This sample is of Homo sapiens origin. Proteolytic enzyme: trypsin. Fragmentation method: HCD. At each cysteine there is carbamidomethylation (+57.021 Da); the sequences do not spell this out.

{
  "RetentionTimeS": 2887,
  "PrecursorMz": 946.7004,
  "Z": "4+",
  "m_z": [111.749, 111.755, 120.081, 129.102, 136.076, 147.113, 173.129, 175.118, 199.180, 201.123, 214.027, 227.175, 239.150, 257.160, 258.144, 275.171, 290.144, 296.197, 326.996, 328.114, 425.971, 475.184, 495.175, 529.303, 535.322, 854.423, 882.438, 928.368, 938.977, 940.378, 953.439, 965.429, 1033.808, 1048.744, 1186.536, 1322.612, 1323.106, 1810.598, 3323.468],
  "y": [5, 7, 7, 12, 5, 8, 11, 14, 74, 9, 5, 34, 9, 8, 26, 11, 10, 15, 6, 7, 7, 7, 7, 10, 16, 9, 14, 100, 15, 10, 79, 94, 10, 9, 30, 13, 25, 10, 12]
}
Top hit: ILSLEETESHGSYSSGNDIGPFGERDDQQVFIQK selected as M+1
Est. probability: 60%
Competing matches: none in contention
Labelled peaks:
120.081 → immonium F
129.102 → y1-H2O
136.076 → immonium Y
147.113 → y1
199.180 → a2
227.175 → b2
257.160 → y2-H2O
258.144 → y2-NH3
275.171 → y2
296.197 → b3-H2O
535.322 → y4
882.438 → y15^2+
938.977 → y16^2+
1322.612 → y24^2+
1323.106 → b25-H2O^2+